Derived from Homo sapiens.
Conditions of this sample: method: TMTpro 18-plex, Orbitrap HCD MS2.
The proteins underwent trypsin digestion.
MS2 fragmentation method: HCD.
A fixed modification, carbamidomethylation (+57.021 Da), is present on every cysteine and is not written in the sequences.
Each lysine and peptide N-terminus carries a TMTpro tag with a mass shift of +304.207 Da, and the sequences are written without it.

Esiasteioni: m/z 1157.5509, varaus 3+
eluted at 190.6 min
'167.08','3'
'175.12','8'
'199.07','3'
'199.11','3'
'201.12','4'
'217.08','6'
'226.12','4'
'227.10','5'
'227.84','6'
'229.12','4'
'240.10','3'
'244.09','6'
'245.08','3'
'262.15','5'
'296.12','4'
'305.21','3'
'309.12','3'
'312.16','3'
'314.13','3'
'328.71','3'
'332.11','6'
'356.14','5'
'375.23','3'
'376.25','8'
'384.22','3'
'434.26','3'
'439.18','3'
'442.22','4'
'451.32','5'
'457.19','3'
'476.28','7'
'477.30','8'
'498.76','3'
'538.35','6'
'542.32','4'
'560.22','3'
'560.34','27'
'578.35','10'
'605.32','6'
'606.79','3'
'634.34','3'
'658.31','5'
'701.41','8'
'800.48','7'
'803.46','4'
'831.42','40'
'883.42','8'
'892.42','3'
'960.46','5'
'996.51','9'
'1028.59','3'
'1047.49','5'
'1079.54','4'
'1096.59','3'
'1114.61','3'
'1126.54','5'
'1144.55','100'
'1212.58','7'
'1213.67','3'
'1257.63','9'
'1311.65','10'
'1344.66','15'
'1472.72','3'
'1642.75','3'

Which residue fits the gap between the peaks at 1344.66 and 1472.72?
The gap comes to 128.06. The residue that fits is glutamine (Q), residue mass 128.06.

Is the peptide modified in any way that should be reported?
Yes, list phosphorylation on T3.

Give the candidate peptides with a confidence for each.
ATT[Phospho]PQLTDVSEDLDQQSLPSEPEETLSR
Posterior probability: 0.98

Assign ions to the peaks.
175.12 is y1; 262.15 is y2; 375.23 is y3; 476.28 is y4; 605.32 is y5; 831.42 is y7; 960.46 is y8; 1047.49 is y9; 1144.55 is y10; 1257.63 is y11; 1344.66 is y12; 1472.72 is y13; 376.25 is b1; 477.30 is b2; 658.31 is b3; 883.42 is b5; 996.51 is b6; 1212.58 is b8; 1311.65 is b9; 1642.75 is b12; 1126.54 is y10-H2O; 560.34 is b3-H3PO4; 1079.54 is b7-H2O; 1114.61 is b8-H3PO4; 1213.67 is b9-H3PO4; 199.07 is internal TD-H2O; 199.11 is internal EP-CO; 201.12 is internal SL; 217.08 is internal TD; 226.12 is internal PQ; 227.10 is internal EP; 229.12 is internal DL; 244.09 is internal DQ; 245.08 is internal ED; 296.12 is internal PSE-H2O; 314.13 is internal PSE; 332.11 is internal SED; 356.14 is internal EPE; 457.19 is internal PEET; 305.21 is intact tag

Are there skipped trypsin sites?
Zero.